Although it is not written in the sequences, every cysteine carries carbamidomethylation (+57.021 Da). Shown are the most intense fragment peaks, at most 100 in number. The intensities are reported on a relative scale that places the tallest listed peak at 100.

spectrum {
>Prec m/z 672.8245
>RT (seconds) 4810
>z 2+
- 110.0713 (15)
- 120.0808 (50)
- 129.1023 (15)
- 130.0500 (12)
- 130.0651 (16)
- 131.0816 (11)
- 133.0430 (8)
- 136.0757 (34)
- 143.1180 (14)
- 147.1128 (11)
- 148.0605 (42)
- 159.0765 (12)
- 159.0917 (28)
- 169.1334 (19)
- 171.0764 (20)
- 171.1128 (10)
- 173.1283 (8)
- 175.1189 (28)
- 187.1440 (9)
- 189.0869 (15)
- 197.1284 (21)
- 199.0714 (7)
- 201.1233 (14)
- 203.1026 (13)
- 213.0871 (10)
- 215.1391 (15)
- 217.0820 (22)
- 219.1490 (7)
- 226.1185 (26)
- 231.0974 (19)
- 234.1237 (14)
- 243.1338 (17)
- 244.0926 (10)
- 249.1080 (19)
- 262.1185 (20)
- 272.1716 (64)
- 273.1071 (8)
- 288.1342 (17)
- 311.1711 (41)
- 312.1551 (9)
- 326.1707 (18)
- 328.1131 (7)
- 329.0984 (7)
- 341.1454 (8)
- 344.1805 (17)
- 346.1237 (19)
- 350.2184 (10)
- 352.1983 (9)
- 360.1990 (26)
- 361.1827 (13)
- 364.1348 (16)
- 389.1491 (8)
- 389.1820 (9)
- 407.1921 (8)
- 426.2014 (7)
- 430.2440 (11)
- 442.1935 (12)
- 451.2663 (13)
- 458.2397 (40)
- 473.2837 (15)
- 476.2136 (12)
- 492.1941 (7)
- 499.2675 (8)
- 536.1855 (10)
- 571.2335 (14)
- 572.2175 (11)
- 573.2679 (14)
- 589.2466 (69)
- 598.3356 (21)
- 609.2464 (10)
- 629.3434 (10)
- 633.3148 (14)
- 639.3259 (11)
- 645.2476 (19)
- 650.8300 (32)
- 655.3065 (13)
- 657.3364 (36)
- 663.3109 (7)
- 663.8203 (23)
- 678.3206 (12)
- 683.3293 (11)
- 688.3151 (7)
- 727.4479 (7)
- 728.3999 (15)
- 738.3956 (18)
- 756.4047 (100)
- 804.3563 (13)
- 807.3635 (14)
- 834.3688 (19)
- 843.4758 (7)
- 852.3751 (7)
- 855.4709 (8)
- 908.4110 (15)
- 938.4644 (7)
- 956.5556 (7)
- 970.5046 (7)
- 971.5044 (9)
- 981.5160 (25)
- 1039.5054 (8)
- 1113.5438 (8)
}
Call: GTFTLHVPQDTE
Reliability: firm
Mods: none; Precursor mass error: -1.0 ppm; Backbone bonds with an ion: 9 of 11; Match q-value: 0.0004; Taxon: Homo sapiens; Precursor neutral mass: 1343.634 Da; Termini: one end was not made by the enzyme; Stretches of unproven order: G1-T2, L5-H6
Peak assignments:
m/z 110.0713: immonium H
m/z 120.0808: immonium F
m/z 130.0500: y1-H2O
m/z 131.0816: a2
m/z 148.0605: y1
m/z 159.0765: b2
m/z 231.0974: y2-H2O
m/z 249.1080: y2
m/z 288.1342: b3-H2O
m/z 341.1454: internal PQD
m/z 346.1237: y3-H2O
m/z 350.2184: internal LHV
m/z 352.1983: internal TLH
m/z 364.1348: y3
m/z 389.1820: b4-H2O
m/z 407.1921: b4
m/z 442.1935: internal PQDT
m/z 451.2663: internal TLHV
m/z 492.1941: y4
m/z 499.2675: internal FTLH
m/z 571.2335: y5-H2O
m/z 572.2175: y5-NH3
m/z 589.2466: y5
m/z 629.3434: a6
m/z 639.3259: b6-H2O
m/z 657.3364: b6
m/z 663.8203: precursor-H2O²⁺
m/z 688.3151: y6
m/z 738.3956: b7-H2O
m/z 756.4047: b7
m/z 807.3635: y7-H2O
m/z 938.4644: y8
m/z 981.5160: b9
m/z 1039.5054: y9

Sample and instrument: Sample organism: Homo sapiens. Sample details: material: intervertebral disc; extract: 4M guanidine hydrochloride extract, tryptic peptides; fraction: high pH reversed-phase fraction 2. Digestion was done with trypsin. The spectra come from Orbitrap Fusion Lumos, and fragmentation was by HCD.